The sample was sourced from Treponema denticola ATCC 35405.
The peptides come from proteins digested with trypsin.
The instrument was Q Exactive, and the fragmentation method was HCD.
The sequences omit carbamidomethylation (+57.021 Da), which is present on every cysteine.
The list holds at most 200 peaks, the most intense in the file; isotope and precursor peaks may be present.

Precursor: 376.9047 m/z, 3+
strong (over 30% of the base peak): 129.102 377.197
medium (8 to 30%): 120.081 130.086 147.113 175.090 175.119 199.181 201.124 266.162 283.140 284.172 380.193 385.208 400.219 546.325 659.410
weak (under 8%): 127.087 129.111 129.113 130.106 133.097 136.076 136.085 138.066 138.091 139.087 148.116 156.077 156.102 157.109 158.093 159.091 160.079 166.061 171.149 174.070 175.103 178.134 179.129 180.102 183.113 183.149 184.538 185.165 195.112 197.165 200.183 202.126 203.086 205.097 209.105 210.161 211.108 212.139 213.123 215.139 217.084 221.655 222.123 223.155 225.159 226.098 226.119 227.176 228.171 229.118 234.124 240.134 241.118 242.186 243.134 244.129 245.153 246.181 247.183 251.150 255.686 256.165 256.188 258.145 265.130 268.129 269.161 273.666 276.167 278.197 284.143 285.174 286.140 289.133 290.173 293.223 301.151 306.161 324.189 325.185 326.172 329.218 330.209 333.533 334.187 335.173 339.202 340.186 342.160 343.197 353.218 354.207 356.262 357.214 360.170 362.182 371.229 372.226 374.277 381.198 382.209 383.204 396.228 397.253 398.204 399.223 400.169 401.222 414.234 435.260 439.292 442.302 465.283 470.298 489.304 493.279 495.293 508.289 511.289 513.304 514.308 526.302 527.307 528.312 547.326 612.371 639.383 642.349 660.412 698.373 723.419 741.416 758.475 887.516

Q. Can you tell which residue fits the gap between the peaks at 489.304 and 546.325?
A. The gap equals 57.021 and corresponds to glycine (G), which has a residue mass of 57.021.

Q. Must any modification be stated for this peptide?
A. No modifications to list.

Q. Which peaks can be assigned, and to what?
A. 147.113 = y1 +K, 246.181 = y2 +V, 374.277 = y3 +K, 489.304 = y4 +D, 245.153 = y4^2+, 546.325 = y5 +G, 273.666 = y5^2+, 659.410 = y6 +L, 330.209 = y6^2+, 758.475 = y7 +V, 887.516 = y8 +E, 242.186 = b2 +IK, 371.229 = b3 +E, 470.298 = b4 +V, 129.102 = y1-H2O, 130.086 = y1-NH3, 228.171 = y2-H2O, 179.129 = y3-NH3^2+, 528.312 = y5-H2O, 435.260 = y8-H2O^2+, 225.159 = b2-NH3, 353.218 = b3-H2O, 442.302 = a4, 148.116 = y1 isotope, 247.183 = y2 isotope, 547.326 = y5 isotope, 660.412 = y6 isotope

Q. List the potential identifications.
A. IKEVLGDKVK
Confidence in the match: confident, 99%